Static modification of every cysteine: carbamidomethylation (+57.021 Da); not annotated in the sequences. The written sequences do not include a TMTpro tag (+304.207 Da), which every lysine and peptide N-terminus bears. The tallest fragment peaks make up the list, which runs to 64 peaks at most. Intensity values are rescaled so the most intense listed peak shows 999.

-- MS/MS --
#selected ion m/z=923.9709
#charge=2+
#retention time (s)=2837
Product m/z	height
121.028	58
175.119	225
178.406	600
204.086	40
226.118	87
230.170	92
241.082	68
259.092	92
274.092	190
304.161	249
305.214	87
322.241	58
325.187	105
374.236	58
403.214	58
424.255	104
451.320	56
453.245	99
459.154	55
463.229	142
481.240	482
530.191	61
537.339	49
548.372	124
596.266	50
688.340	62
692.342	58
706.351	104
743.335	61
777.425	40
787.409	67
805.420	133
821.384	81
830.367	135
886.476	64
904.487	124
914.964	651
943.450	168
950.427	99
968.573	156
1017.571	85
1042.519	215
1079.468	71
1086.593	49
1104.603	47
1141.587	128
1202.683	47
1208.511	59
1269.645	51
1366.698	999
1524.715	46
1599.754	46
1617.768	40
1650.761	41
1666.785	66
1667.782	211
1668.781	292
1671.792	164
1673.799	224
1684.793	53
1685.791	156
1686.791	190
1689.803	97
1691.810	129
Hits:
1. CP[Oxidation]QVVISFYEER (90%)
PTMs: oxidation on P2
Precursor mass error: +0.9 ppm
Bond coverage: 9 of 11
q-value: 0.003
Species: Homo sapiens
Neutral mass: 1845.927 Da
Order not shown by the fragments: C1-P2, Y9-E10
Peak assignments:
  175.119 y1
  304.161 y2
  305.214 intact tag
  596.266 y4
  688.340 b3-18
  706.351 b3
  743.335 y5
  777.425 a4
  787.409 b4-18
  805.420 b4
  830.367 y6
  886.476 b5-18
  904.487 b5
  914.964 precursor-18^2
  943.450 y7
  1017.571 b6
  1042.519 y8
  1086.593 b7-18
  1104.603 b7
  1141.587 y9
  1269.645 y10

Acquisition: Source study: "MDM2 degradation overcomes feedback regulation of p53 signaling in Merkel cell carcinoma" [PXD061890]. Derived from Homo sapiens. Proteins were digested with trypsin. Instrument: Orbitrap Fusion Lumos, HCD.